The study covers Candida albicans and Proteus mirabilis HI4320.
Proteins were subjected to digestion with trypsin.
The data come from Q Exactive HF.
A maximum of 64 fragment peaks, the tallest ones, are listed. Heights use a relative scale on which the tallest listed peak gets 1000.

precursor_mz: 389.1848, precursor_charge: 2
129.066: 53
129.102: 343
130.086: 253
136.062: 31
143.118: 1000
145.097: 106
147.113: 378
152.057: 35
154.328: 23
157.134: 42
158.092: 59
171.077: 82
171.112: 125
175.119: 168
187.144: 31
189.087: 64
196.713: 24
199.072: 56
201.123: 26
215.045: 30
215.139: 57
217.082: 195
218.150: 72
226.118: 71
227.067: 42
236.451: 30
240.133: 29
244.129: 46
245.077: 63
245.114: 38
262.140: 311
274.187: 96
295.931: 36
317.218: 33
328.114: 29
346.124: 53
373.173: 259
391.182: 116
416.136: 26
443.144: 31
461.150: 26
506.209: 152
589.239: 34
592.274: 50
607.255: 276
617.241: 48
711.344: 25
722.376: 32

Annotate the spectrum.
147.113 → y1+ +K
262.140 → y2+ +D
391.182 → y3+ +E
506.209 → y4+ +D
607.255 → y5+ +T
171.112 → b2+ +GL
129.102 → y1-H2O+
130.086 → y1-NH3+
244.129 → y2-H2O+
245.114 → y2-NH3+
373.173 → y3-H2O+
143.118 → a2+
187.144 → internal LT-CO
189.087 → internal TD-CO
199.072 → internal TD-H2O
215.139 → internal LT
217.082 → internal TD
227.067 → internal DE-H2O
245.077 → internal DE
328.114 → internal TDE-H2O
346.124 → internal TDE
461.150 → internal TDED

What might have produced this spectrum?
{"GLTDEDK": 0.99}

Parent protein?
Exported protein (PMI1297, B4EVY8, Proteus mirabilis), residues 424 to 430.

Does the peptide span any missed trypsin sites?
No site was missed.

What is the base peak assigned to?
The identity of the m/z 143.118 peak is a2+: the first 2 residues (GL), charge 1+, minus CO.

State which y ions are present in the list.
y1, y2, y3, y4 and y5.